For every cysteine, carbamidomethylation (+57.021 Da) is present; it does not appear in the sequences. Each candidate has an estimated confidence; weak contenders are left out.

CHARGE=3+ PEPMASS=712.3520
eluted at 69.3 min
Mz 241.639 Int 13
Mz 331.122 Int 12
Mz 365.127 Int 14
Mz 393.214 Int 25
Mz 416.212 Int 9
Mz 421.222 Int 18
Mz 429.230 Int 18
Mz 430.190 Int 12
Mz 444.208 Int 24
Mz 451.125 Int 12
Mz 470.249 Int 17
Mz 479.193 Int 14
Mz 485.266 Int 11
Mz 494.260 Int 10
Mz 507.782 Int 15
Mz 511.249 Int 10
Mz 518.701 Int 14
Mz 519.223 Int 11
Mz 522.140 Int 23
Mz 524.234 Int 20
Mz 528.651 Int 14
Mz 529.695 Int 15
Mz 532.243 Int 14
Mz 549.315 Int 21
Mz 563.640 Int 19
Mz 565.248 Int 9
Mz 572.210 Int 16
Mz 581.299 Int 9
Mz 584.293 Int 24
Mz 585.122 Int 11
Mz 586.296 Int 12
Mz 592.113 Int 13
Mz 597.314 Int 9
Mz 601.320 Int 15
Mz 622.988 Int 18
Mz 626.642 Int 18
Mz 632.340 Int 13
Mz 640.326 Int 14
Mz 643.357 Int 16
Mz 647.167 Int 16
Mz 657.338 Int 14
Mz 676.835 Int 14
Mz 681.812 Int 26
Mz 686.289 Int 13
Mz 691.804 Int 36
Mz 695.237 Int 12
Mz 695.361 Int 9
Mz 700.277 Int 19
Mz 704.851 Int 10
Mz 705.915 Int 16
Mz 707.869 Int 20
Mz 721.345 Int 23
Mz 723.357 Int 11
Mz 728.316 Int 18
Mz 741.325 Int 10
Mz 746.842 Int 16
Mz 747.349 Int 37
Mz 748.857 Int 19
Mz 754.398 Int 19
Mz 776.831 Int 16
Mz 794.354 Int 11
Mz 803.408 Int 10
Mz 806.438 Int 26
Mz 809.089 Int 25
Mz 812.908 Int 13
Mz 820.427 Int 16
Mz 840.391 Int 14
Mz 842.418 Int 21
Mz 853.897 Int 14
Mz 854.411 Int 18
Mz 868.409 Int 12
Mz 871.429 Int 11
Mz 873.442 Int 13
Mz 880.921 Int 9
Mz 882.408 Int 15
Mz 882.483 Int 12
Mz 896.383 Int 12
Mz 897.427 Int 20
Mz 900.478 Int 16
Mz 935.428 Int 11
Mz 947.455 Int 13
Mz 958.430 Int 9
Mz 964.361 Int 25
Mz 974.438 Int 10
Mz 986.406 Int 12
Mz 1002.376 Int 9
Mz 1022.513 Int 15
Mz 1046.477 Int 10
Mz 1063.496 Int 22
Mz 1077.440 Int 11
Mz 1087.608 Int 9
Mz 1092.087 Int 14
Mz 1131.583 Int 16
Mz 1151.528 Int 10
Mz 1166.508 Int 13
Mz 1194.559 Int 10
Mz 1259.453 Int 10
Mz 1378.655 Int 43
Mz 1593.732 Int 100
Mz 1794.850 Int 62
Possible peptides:
* EIVSITNDLSQDVHYVM(ox)R [99%]
Mods: oxidation on M17 | Monoisotopic mass: 2134.0365 Da | Intensity explained: 26% | Cleavages seen: 11 of 17 | Neutral mass: 2134.034 Da
Interpreted peaks: internal TND = 331.122, internal SITN = 416.212, y3 = 421.222, b4 = 429.230, internal NDLS = 430.190, internal ITND = 444.208, y8 2+ = 532.243, y4 = 584.293, b6 = 643.357, y5 = 721.345, y12 2+ = 746.842, y6 = 820.427, y14 2+ = 853.897, b8-H2O = 854.411, y15 2+ = 897.427, y7 = 935.428, y8-NH3 = 1046.477, y8 = 1063.496, y11 = 1378.655, y13 = 1593.732

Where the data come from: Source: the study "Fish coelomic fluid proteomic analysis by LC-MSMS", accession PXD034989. Proteolysis was carried out with trypsin. The peptides were measured on timsTOF Pro.